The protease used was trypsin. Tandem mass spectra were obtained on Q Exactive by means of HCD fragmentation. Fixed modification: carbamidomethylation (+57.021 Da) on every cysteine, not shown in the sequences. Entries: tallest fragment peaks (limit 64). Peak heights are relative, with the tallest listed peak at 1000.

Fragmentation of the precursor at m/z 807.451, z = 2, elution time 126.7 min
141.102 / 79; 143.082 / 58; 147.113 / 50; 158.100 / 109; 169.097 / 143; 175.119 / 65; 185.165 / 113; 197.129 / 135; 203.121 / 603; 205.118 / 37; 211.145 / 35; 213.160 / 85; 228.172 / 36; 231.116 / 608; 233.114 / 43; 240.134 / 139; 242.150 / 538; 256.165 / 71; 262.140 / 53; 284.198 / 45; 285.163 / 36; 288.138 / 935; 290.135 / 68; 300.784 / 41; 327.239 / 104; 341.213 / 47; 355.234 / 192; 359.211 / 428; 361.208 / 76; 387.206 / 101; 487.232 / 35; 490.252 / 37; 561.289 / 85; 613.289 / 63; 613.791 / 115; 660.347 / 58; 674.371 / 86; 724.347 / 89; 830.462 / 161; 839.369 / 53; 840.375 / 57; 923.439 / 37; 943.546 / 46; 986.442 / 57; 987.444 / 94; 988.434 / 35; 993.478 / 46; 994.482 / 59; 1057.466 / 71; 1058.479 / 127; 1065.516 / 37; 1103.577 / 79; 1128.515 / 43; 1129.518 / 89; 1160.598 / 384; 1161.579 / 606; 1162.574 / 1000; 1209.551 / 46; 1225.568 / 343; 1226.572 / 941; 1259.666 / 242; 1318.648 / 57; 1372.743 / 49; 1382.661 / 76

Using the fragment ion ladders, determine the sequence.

The precursor appears at m/z 807.451 with charge 2+; its neutral mass is 1612.887 Da.

With water plus a proton (19.018) as the starting point, the y ladder from the C-terminus reads:
y1 147.113: +128.095 = K
y2 262.140: +115.027 = D
y3 361.208: +99.068 = V
y4 490.252: +129.044 = E
y5 561.289: +71.037 = A
y6 674.371: +113.082 = L/I
y ion 830.462: +156.091 = a gap, perhaps R, or G + V
y ion 943.546: +113.084 = L/I
y ion 1103.577: +160.031 = C(+57.02)
y ion 1160.598: +57.021 = G
y ion 1259.666: +99.068 = V
y ion 1372.743: +113.077 = L/I
Going from the last y ion to the whole peptide (MH+): 241.15 = a gap, perhaps L/I + Q

b ladder as read from the N-terminus, with a proton (1.007) as the base:
b2 143.082: +142.075 = tentatively A + A
b3 242.150: +99.068 = V
b4 355.234: +113.084 = L/I

What the steps support is [gap 142.075]VLVGCL[gap 156.091]LAEVDK; they leave the rest open. Leu and Ile weigh the same, so both are written L.

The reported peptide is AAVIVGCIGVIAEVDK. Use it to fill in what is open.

AA accounts for the 142.075 gap (calc. 142.074).
GV accounts for the 156.091 gap (calc. 156.090).
Calculated mass 1612.886 Da; observed 1612.887 Da.

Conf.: firm
Ions assigned: b(2) 143.08, y(1) 147.11, b(3) 242.15, y(2) 262.14, AVI internal 284.20, a(4) 327.24, b(4) 355.23, y(3) 361.21, y(4) 490.25, y(5) 561.29, y(6) 674.37, y(8) 830.46, y(9) 943.55, y(10) 1103.58, y(11) 1160.60, y(12) 1259.67, y(13) 1372.74
Another precursor seems to contribute: MVGVPAAFDMM[Oxidation]LTGR [z=2] - y(1) 175.12, b(2) 231.12, b(3) 288.14, b(4) 387.21, y(6) 724.35, y(8) 986.44, y(10) 1128.52, y(11) 1225.57